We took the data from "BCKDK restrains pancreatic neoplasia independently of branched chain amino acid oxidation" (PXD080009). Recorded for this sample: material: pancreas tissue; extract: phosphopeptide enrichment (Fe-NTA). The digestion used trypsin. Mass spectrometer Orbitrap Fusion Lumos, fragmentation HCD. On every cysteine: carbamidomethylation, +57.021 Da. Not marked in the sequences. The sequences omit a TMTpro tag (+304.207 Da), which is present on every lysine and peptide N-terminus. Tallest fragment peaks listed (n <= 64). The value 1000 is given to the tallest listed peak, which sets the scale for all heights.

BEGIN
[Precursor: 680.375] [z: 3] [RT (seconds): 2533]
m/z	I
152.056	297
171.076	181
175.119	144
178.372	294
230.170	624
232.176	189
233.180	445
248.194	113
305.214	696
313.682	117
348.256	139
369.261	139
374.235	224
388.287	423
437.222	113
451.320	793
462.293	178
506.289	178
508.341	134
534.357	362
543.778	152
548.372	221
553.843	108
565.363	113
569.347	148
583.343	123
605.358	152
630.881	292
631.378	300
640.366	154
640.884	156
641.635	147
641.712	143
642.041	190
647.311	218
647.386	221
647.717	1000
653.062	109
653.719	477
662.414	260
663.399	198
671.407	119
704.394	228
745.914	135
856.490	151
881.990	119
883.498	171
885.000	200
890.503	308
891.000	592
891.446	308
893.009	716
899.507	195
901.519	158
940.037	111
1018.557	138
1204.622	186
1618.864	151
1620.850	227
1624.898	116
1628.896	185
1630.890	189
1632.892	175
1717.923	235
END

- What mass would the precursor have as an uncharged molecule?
  That works out to 2038.103 Da: (m/z − 1.00728) × 3.

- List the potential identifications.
  KGEGGQNQT[Phospho]K
Est. probability: 99%

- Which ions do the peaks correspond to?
  305.21 tag ion, 369.26 b1 2+, 451.32 y1, 462.29 b3 2+, 534.36 y2-H3PO4, 583.34 b6 2+, 640.37 b7 2+, 647.72 precursor-H3PO4 3+, 662.41 y3-H3PO4, 704.39 b8 2+, 745.91 b9-H3PO4 2+, 1018.56 y7-H3PO4, 1204.62 y9-H3PO4

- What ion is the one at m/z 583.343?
  The ion b6 2+ gives the peak at m/z 583.343; it corresponds to the first 6 residues (KGEGGQ), charge 2+.

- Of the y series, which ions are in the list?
  y1.

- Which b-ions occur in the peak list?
  b1, b3, b6, b7 and b8.